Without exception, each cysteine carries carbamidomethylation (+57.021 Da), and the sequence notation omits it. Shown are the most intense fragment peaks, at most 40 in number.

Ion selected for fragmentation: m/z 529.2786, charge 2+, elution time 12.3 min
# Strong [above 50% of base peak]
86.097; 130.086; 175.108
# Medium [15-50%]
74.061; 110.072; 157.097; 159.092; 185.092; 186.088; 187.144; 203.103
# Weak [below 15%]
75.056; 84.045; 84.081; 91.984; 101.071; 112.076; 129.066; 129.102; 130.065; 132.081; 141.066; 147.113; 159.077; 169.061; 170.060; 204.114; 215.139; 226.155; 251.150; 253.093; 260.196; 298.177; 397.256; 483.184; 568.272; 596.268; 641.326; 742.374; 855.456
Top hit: TTITEDHLK
Probability correct: 90%
Calculated mass: 1056.5451 Da; Mass error: -2.4 ppm; Share of listed intensity explained: 72%; Backbone bonds with an ion: 6 of 8; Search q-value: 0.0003; Measured neutral mass: 1056.543 Da; Order taken from the database: E5-D6
Fragment annotation: {"a(1)+": 74.061, "immonium E-H2O": 84.045, "immonium K-NH3": 84.081, "immonium L/I": 86.097, "immonium H": 110.072, "y(1)-H2O+": 129.102, "y(1)-NH3+": 130.086, "y(1)+": 147.113, "a(2)+": 175.108, "b(2)-H2O+": 185.092, "internal TI-CO": 187.144, "b(2)+": 203.103, "internal TI": 215.139, "internal HL": 251.150, "internal DH": 253.093, "y(2)+": 260.196, "b(3)-H2O+": 298.177, "y(3)+": 397.256, "internal TEDH": 483.184, "y(5)+": 641.326, "y(6)+": 742.374, "y(7)+": 855.456}

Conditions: The proteins were cleaved with trypsin. Recorded with HCD fragmentation (instrument: Q Exactive).